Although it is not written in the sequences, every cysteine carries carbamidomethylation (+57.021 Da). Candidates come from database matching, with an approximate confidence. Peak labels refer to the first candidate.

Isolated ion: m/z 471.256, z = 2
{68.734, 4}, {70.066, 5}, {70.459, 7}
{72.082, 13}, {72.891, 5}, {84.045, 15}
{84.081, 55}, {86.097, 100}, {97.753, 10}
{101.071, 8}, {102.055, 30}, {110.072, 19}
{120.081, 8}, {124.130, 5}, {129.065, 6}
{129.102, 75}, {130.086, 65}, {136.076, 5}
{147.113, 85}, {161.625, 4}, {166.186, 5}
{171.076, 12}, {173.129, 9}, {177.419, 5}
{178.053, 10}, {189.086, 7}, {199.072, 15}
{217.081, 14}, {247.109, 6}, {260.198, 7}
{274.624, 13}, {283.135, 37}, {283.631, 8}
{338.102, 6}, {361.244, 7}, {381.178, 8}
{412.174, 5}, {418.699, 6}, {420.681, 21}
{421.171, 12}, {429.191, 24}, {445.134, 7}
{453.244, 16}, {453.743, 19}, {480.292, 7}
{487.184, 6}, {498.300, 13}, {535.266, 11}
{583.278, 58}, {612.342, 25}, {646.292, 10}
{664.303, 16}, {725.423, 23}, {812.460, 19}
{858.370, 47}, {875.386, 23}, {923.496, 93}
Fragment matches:
147.113 y1
260.198 y2
361.244 y3
498.300 y4
612.342 y5
725.423 y6
812.460 y7
217.081 b2
129.102 y1-H2O
130.086 y1-NH3
480.292 y4-H2O
199.072 b2-H2O
664.303 b6-H2O
102.055 a1
189.086 a2
84.045 imm E-H2O
84.081 imm K-NH3
86.097 imm L/I
110.072 imm H
Likeliest peptide: ESLNHTLK (firm, 99%)
PTMs: none
Formula: C40H68N12O14
Bonds covered: 7 of 7
Residues whose order the peaks leave open: none

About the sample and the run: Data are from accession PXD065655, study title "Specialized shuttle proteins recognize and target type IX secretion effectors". Source organism: Flavobacterium johnsoniae. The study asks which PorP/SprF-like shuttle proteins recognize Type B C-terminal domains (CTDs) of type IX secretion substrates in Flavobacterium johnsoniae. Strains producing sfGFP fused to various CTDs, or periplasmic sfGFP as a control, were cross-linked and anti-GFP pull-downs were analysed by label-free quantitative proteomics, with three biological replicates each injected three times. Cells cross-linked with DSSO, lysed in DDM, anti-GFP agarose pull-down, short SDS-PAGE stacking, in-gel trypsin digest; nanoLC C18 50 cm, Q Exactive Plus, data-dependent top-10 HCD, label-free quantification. The sample: strain: CJ1827 (streptomycin-resistant derivative of ATCC 17061); material: cell lysate; medium: Casitone Yeast Extract (CYE); extract: anti-GFP co-immunoprecipitation after DSSO cross-linking. The peptides result from digestion with trypsin. For these measurements the instrument was Q Exactive Plus. Where isotope peaks gave a fragment's charge, it was converted to its singly charged m/z.